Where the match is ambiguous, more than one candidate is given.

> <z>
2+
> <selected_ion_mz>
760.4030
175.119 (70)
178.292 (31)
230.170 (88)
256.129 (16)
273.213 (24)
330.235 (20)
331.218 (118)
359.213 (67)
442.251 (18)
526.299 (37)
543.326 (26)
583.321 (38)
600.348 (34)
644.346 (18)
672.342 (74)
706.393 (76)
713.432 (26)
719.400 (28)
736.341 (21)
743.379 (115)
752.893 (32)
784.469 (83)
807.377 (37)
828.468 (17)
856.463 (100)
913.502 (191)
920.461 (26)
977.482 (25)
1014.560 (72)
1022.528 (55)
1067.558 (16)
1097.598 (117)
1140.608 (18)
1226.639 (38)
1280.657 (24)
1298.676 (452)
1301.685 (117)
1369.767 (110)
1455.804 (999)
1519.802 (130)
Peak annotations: 175.119 y1 +R | 543.326 y5 | 600.348 y6 +G | 713.432 y7 +L | 784.469 y8 +A | 1014.560 y10 +TE | 359.213 b1 +[TMT6plex]-E | 736.341 b4 +M[Oxidation]TE | 807.377 b5 +A | 920.461 b6 +L | 977.482 b7 +G | 526.299 y5-NH3 | 583.321 y6-NH3 | 1097.598 y11-CH4SO | 442.251 b2-CH4SO | 672.342 b4-CH4SO | 743.379 b5-CH4SO | 856.463 b6-CH4SO | 1067.558 b9-CH4SO | 331.218 a1 | 1519.802 p | 256.129 int PGT | 230.170 cleaved tag
Leading candidate: [TMT6plex]-EM[Oxidation]TEALGPGTIR 99%
Chemical formula: C61[13C]4H111N16[15N]O22S
Intensity explained: 38%
From protein: Major vault protein (Mvp, Q9EQK5)
Observed mass: 1518.791 Da
Residues whose order the peaks leave open: T3-E4, P8-I11

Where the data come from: The sample comes from Mus musculus. Sample conditions: strain: C57BL/6J background; material: liver; tmt channels: wild type and ob/ob mouse livers. enzyme=trypsin. Note that the instrument was Orbitrap Fusion Lumos. Peaks come from MaxQuant's processed lists, in which most multiply charged fragments are given as 1+.